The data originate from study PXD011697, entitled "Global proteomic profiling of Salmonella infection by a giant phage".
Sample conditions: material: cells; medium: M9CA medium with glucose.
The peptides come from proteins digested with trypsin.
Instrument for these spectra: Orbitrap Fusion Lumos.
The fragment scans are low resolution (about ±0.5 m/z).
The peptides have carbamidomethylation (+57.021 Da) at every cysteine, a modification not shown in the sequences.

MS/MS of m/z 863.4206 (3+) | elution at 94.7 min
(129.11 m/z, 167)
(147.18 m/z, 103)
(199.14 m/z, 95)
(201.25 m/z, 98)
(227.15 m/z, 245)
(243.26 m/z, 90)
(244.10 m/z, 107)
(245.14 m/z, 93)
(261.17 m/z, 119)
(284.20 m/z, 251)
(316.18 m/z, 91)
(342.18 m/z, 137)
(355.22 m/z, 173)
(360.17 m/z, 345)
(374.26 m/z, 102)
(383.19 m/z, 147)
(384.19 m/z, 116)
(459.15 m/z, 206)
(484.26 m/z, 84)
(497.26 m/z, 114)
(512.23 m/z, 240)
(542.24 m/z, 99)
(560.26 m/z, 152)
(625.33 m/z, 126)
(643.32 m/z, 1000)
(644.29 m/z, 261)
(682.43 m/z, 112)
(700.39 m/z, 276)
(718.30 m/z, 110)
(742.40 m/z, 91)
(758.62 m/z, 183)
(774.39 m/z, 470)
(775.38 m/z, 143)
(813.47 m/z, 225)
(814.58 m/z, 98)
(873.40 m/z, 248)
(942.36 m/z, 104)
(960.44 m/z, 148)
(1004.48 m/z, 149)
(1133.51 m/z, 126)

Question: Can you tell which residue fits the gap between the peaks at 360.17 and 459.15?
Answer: The separation is 98.98, consistent with valine (V) at residue mass 99.07.

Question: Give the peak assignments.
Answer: y1-H2O = 129.11, y1 = 147.18, b2-H2O = 227.15, y2-NH3 = 243.26, b3-H2O = 342.18, b3 = 360.17, y3 = 374.26, b4 = 459.15, b5-H2O = 542.24, b5 = 560.26, y6-H2O = 625.33, y6 = 643.32, y6 isotope = 644.29, b7-H2O = 700.39, b7 = 718.30, y14^2 = 758.62, y7 = 774.39, y7 isotope = 775.38, b8-H2O = 813.47, b8-H2O isotope = 814.58, y8 = 873.40, b9-H2O = 942.36, b9 = 960.44, y9 = 1004.48, y10 = 1133.51

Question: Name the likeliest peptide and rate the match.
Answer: (ac)-TTDVTGTIELPEGVEMVMPGDNIK
Certainty: firm, 99%
Lower-ranked matches: none found

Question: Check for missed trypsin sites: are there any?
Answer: No.

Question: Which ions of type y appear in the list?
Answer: y1, y3, y6, y7, y8, y9, y10 and y14.

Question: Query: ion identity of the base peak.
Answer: m/z 643.32 represents y6, namely the last 6 residues (PGDNIK), charge 1+.

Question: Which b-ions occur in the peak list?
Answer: b3, b4, b5, b7 and b9.